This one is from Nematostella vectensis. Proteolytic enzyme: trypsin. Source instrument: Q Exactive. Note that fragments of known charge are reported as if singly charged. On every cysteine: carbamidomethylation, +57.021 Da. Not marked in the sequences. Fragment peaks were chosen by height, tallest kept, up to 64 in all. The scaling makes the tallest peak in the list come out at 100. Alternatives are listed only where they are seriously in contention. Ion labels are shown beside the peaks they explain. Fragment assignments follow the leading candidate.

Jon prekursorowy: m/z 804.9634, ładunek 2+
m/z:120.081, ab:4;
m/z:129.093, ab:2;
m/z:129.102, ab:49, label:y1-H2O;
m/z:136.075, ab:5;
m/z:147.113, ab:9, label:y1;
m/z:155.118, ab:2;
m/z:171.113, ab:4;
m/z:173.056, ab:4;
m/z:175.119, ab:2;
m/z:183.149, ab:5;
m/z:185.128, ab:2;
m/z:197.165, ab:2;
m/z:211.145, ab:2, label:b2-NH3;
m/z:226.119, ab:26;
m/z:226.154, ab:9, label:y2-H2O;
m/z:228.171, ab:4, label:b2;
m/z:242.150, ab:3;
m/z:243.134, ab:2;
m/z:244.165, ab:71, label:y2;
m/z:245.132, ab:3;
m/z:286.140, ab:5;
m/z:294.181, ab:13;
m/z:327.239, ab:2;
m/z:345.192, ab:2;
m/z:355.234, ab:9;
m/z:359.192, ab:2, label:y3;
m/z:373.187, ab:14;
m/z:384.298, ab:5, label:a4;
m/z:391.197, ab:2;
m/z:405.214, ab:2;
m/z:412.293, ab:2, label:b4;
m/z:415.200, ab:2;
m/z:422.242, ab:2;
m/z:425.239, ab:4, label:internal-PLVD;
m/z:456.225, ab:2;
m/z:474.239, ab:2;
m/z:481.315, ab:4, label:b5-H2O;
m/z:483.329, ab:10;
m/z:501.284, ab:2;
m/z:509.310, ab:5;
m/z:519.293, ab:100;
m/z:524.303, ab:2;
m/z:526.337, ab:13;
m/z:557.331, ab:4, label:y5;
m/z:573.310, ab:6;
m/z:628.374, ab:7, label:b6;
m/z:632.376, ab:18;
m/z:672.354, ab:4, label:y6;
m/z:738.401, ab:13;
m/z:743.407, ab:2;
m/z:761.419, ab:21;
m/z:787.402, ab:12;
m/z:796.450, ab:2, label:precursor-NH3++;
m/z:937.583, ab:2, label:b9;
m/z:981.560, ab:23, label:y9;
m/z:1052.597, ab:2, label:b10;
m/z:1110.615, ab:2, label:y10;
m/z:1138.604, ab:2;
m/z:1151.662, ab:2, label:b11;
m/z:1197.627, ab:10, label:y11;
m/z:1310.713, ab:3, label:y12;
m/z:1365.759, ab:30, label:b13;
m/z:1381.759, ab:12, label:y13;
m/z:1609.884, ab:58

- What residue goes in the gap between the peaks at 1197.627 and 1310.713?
  The gap amounts to 113.086; the matching residue is leucine or isoleucine (L/I) at residue mass 113.084.

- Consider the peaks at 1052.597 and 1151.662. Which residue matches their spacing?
  Gap: 99.065 | Match: valine (V) | Residue mass: 99.068

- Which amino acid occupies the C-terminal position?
  The residue is lysine (K).

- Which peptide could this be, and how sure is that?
  KVALSEPLVDVVDPK (near certain, 99%)

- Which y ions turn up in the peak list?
  y1, y2, y3, y5, y6, y9, y10, y11, y12 and y13.

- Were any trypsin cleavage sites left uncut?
  The sequence shows 1: after K1.

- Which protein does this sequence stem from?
  type I protein arginine methyltransferase (NEMVEDRAFT_v1g179399, A7RLI7), residues 238 to 252.